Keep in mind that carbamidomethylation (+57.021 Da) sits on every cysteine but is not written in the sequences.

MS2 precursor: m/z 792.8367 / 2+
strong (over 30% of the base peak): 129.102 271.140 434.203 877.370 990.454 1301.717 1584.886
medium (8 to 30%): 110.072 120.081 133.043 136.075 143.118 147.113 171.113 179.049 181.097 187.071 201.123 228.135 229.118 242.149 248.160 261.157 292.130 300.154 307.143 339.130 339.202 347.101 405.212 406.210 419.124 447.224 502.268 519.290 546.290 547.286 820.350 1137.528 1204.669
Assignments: 147.113 = y1+, 307.143 = y2+, 820.350 = y7+, 877.370 = y8+, 990.454 = y9+, 1137.528 = y10+, 187.071 = b2+, 347.101 = b3+, 129.102 = y1-H2O+, 120.081 = F immonium, 133.043 = C(cam) immonium
Call: DACTFLGPEASECK (0.99)
Modified residues: only the fixed ones
Formula: C65H101N17O25S2
Theoretical neutral mass: 1583.6596 Da
Mass error: -0.5 ppm
Share of listed intensity explained: 29%
Backbone bonds with an ion: 8 of 13
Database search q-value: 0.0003
Taxon: Nematostella vectensis

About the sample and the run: Species of origin: Nematostella vectensis. The enzyme used for digestion was trypsin. Data acquired on Q Exactive. Where isotope peaks gave a fragment's charge, it was converted to its singly charged m/z.